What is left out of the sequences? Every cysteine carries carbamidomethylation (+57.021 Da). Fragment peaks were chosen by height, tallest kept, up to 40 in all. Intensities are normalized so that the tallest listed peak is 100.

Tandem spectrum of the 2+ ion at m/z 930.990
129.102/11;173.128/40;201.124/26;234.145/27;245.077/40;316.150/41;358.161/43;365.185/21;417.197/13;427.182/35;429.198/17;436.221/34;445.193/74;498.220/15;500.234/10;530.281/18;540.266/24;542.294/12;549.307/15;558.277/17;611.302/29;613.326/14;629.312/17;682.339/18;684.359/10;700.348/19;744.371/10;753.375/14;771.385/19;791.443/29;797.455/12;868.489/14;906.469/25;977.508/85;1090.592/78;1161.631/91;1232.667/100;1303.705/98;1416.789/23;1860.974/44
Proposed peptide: SIDELAAAIADNKIAMSK 99%
Mods: none; Chemical formula: C79H137N21O28S; Calculated monoisotopic mass: 1859.9663 Da; Share of listed intensity explained: 92%; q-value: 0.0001; From protein: Large ribosomal subunit protein uL30 (rpl30p, A0A060HK13); Location: 95-112
Fragment annotation:
y12+ 1232.667
y13+ 1303.705
y11+ 1161.631
y9+ 977.508
y10+ 1090.592
b4+ 445.193
precursor+ 1860.974
IDE internal 358.161
b3+ 316.150
a2+ 173.128
DE internal 245.077
b4-H2O+ 427.182
y4+ 436.221
y7+ 791.443
b6-H2O+ 611.302
y2+ 234.145
b2+ 201.124
y8+ 906.469
b5-H2O+ 540.266
y14+ 1416.789
y3+ 365.185
b8+ 771.385
b7+ 700.348
a5+ 530.281
b7-H2O+ 682.339
b5+ 558.277
DELA internal 429.198
b6+ 629.312
y5+ 549.307
b8-H2O+ 753.375
a4+ 417.197
y1-H2O+ 129.102

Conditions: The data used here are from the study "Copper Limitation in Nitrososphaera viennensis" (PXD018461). Biological source: Nitrososphaera viennensis EN76. Recorded for this sample: strain: EN76; material: cells; treatment: copper limitation (TETA chelator); time: 13 days; extract: TRIzol protein extract. The peptides come from proteins digested with trypsin. The instrument in this experiment was Q Exactive Plus. Where isotope peaks gave a fragment's charge, it was converted to its singly charged m/z.